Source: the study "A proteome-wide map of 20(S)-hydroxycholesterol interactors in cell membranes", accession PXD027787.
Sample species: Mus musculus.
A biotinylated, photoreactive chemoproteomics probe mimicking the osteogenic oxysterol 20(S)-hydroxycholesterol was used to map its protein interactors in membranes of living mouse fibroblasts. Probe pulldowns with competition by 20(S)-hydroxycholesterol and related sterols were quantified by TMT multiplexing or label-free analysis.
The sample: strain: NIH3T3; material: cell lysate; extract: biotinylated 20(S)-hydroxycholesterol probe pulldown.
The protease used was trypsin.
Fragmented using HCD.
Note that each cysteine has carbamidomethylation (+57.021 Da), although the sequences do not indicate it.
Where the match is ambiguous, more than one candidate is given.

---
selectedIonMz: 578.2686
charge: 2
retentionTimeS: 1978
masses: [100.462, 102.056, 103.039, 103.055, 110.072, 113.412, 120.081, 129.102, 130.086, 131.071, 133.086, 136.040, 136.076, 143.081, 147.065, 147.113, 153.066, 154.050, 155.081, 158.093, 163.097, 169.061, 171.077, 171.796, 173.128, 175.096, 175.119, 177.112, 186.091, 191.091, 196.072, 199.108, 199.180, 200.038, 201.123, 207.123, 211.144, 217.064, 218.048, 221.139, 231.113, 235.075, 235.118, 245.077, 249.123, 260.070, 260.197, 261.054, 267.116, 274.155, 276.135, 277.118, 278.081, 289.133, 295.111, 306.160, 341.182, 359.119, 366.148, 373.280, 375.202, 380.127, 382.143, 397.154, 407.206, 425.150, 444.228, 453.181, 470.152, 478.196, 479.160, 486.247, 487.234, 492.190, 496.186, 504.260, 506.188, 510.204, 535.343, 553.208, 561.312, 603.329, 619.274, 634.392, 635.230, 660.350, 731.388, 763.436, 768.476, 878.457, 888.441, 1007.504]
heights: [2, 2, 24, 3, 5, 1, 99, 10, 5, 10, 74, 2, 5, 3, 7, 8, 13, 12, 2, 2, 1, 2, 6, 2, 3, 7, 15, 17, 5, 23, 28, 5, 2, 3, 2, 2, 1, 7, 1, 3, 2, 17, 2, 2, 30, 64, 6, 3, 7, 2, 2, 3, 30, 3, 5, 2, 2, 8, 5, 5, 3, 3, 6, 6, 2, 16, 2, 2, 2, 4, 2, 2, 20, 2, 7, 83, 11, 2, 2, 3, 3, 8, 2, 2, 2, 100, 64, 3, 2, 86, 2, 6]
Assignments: 175.12 (y1 +R) | 306.16 (y2 +M) | 407.21 (y3 +T) | 504.26 (y4 +P) | 603.33 (y5 +V) | 660.35 (y6 +G) | 731.39 (y7 +A) | 878.46 (y8 +F) | 278.08 (b2 +(carb)-SM(ox)) | 425.15 (b3 +F) | 496.19 (b4 +A) | 553.21 (b5 +G) | 158.09 (y1-NH3) | 289.13 (y2-NH3) | 486.25 (y4-H2O) | 487.23 (y4-NH3) | 260.07 (b2-H2O) | 397.15 (a3) | 199.11 (PT internal) | 267.12 (M(ox)F-CO internal) | 276.14 (FAG internal) | 295.11 (M(ox)F internal) | 366.15 (M(ox)FA internal) | 375.20 (FAGV internal) | 120.08 (Imm-F)
Candidate: (carb)-SM(ox)FAGVPTMR - fairly high
Modifications: carbamylation on the N-terminus and oxidation on M2 | Chemical formula: C48H78N14O15S2 | Calculated monoisotopic mass: 1154.5213 Da | Intensity explained: 59% | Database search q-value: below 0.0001 | From protein: Surfeit locus protein 4 (Surf4, Q64310)